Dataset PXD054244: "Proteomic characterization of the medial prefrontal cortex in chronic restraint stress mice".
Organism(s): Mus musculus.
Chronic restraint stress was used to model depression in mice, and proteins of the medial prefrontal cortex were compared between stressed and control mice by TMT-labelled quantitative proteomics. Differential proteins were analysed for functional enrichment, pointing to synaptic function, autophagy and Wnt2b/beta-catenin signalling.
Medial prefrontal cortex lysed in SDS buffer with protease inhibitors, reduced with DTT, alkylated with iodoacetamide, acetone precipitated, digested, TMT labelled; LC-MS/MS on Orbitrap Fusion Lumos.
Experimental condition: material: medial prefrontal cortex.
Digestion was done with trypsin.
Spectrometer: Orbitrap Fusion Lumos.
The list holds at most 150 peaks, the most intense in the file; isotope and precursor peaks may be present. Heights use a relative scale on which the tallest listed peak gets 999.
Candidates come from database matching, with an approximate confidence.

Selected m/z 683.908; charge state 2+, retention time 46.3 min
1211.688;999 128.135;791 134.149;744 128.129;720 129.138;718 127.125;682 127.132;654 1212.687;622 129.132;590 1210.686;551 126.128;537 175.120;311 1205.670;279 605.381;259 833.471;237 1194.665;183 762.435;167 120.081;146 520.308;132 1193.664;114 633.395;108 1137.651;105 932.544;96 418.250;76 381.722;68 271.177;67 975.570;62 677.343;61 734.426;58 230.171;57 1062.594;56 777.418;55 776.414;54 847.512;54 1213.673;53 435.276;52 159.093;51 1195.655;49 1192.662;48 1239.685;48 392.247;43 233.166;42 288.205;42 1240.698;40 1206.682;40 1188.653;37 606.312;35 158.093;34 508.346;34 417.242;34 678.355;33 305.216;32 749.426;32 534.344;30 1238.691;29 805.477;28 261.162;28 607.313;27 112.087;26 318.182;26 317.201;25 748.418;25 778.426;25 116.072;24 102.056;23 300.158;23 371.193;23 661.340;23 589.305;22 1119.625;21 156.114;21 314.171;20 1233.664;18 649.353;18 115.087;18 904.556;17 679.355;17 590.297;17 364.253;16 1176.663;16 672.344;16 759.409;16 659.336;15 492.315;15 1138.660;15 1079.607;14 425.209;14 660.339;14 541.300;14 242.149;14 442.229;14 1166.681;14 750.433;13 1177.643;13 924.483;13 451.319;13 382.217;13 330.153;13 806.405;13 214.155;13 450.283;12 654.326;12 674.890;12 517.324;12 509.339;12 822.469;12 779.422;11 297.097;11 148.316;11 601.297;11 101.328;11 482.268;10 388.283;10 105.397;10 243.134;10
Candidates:
#1 [TMTpro]-SQLEAVFLR, probability 0.99
Modifications: a TMTpro tag on the N-terminus; Theoretical neutral mass: 1365.7941 Da; Share of listed intensity explained: 63%; Bonds covered: 8 of 8; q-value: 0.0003; Protein match: 5'-3' exonuclease PLD3 (Pld3, O35405); Organism: Mus musculus; Precursor neutral mass: 1365.801 Da
Marked peaks:
175.120,y1
288.205,y2
435.276,y3
534.344,y4
605.381,y5
734.426,y6
847.512,y7
975.570,y8
392.247,b1
520.308,b2
633.395,b3
762.435,b4
833.471,b5
932.544,b6
1079.607,b7
158.093,y1-17
271.177,y2-17
418.250,y3-17
517.324,y4-17
1062.594,b7-17
364.253,a1
492.315,a2
805.477,a5
300.158,int(EAV)
314.171,int(LEA)
318.182,int(AVF)
371.193,int(QLE)
442.229,int(QLEA)
102.056,Imm-E
112.087,Imm-R-17
120.081,Imm-F
305.216,tag ion
126.128,reporter ion
127.125,reporter ion
127.132,reporter ion
128.129,reporter ion
128.135,reporter ion
129.132,reporter ion
129.138,reporter ion
134.149,reporter ion